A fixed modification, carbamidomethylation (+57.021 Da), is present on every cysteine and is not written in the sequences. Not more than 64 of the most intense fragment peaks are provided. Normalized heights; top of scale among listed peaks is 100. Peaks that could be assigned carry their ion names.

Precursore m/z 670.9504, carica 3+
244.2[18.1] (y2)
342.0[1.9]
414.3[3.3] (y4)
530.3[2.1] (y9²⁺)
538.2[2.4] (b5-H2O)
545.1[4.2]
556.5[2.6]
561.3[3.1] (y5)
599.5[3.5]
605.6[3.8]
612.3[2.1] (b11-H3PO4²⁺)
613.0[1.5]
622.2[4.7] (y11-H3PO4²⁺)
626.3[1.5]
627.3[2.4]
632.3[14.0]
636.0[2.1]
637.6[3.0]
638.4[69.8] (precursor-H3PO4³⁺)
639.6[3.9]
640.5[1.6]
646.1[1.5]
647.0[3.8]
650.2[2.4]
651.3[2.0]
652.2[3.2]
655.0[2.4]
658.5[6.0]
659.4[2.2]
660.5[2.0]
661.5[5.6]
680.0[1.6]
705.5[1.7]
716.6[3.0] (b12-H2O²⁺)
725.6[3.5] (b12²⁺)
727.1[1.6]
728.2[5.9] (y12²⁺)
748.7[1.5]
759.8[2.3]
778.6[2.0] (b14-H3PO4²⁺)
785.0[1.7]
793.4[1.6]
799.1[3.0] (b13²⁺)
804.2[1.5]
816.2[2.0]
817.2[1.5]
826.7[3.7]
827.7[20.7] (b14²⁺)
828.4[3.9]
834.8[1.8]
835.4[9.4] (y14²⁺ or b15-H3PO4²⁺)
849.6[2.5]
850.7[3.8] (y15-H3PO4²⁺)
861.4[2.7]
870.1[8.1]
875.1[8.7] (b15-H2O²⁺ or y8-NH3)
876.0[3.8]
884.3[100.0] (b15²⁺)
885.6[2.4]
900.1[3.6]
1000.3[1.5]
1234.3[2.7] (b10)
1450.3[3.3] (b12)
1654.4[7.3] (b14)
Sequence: IVETINS[Phospho]DS[Phospho]DSEFGIPK (tentative, 60%); IVETINS[Phospho]DSDS[Phospho]EFGIPK (doubtful, 30%); IVETINSDS[Phospho]DS[Phospho]EFGIPK (doubtful, 5%)
The fragments leave the site open.
From protein: DNA topoisomerase 2-beta (Top2b, Q64511); Protein positions: 1503-1519

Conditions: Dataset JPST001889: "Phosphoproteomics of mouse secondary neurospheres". In terms of species, the sample is from Mus musculus. The sample: material: secondary neurospheres (neural stem cells). The proteins underwent trypsin digestion. Instrument | LTQ Orbitrap. Fragment tolerance: 0.5 m/z.